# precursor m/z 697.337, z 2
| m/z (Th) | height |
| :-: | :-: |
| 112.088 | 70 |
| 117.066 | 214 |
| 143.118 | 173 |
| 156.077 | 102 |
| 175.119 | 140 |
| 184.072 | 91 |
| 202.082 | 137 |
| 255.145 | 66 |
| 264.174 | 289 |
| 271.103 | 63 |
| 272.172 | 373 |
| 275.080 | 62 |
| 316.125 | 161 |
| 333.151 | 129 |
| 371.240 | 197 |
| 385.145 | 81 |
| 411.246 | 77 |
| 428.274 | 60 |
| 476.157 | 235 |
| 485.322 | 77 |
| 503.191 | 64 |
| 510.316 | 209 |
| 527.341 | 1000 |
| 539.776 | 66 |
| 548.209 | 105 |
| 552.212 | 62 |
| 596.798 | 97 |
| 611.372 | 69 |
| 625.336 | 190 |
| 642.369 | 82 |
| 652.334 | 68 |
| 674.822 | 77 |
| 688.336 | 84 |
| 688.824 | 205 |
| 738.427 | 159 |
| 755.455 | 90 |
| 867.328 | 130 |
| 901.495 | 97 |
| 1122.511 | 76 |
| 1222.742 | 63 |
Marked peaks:
* 175.12 = y1 +R
* 272.17 = y2 +P
* 428.27 = y3 +R
* 527.34 = y4 +V
* 642.37 = y5 +D
* 755.46 = y6 +L
* 539.78 = y8++ +C[Carbamidomethyl]Y
* 596.80 = y9++ +N
* 202.08 = b2 +[Carbamidomethyl]-SG
* 316.13 = b3 +N
* 476.16 = b4 +C[Carbamidomethyl]
* 867.33 = b7 +YLD
* 1122.51 = b9 +VR
* 255.15 = y2-NH3
* 411.25 = y3-NH3
* 510.32 = y4-NH3
* 625.34 = y5-NH3
* 738.43 = y6-NH3
* 901.50 = y7-NH3
* 184.07 = b2-H2O
* 117.07 = a1
* 688.34 = p-H2O++
* 688.82 = p-NH3++
* 275.08 = int NC[Carbamidomethyl]
* 552.21 = int C[Carbamidomethyl]YLD
* 112.09 = R-NH3 immonium
Hits:
* [Carbamidomethyl]-SGNC[Carbamidomethyl]YLDVRPR (prob. 75%)
* something else (prob. 25%)
Neutral mass: 1392.659 Da

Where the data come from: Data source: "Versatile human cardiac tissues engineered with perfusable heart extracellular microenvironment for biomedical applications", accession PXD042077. The origin of the sample is Sus scrofa domesticus. The sample: material: decellularized heart extracellular matrix hydrogel. For digestion, trypsin was used. Spectra were acquired by HCD fragmentation; the instrument was Q Exactive HF.